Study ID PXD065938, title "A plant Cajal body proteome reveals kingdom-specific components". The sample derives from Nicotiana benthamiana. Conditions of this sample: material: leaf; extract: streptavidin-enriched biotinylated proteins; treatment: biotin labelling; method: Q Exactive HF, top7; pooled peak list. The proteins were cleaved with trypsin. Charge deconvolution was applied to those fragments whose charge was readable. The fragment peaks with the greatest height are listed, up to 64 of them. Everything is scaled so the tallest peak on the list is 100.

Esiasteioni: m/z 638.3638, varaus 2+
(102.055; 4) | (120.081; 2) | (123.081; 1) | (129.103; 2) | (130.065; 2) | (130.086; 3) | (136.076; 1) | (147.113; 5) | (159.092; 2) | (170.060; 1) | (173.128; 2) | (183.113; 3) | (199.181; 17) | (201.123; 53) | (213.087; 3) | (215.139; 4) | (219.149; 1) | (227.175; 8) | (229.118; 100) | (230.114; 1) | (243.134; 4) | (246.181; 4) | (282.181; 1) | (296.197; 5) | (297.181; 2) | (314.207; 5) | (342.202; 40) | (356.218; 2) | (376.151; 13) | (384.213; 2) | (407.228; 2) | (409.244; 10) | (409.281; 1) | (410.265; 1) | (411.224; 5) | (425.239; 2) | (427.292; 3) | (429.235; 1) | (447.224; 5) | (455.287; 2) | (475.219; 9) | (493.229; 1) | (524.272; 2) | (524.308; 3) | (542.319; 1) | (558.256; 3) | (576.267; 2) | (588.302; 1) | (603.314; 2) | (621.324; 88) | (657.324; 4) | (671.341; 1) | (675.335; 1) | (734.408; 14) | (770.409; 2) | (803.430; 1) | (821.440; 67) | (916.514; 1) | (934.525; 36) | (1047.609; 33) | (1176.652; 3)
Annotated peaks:
m/z 147.113: y1 +K
m/z 246.181: y2 +V
m/z 409.244: y3 +Y
m/z 524.272: y4 +D
m/z 621.324: y5 +P
m/z 734.408: y6 +I
m/z 821.440: y7 +S
m/z 411.224: y7++
m/z 934.525: y8 +L
m/z 1047.609: y9 +L
m/z 524.308: y9++
m/z 1176.652: y10 +E
m/z 229.118: b2 +VE
m/z 342.202: b3 +L
m/z 455.287: b4 +L
m/z 542.319: b5 +S
m/z 129.103: y1-H2O
m/z 130.086: y1-NH3
m/z 603.314: y5-H2O
m/z 803.430: y7-H2O
m/z 916.514: y8-H2O
m/z 201.123: a2
m/z 314.207: a3
m/z 427.292: a4
m/z 199.181: internal LL-CO
m/z 213.087: internal PD
m/z 215.139: internal EL-CO
m/z 227.175: internal LL
m/z 243.134: internal EL
m/z 356.218: internal ELL
m/z 376.151: internal PDY
m/z 475.219: internal PDYV
m/z 102.055: imm. E
m/z 136.076: imm. Y
Peptide matches:
  VELLSIPDYVK (99%)
Elemental formula: C60H98N12O18 | Theoretical neutral mass: 1274.7122 Da | Matched intensity: 91% | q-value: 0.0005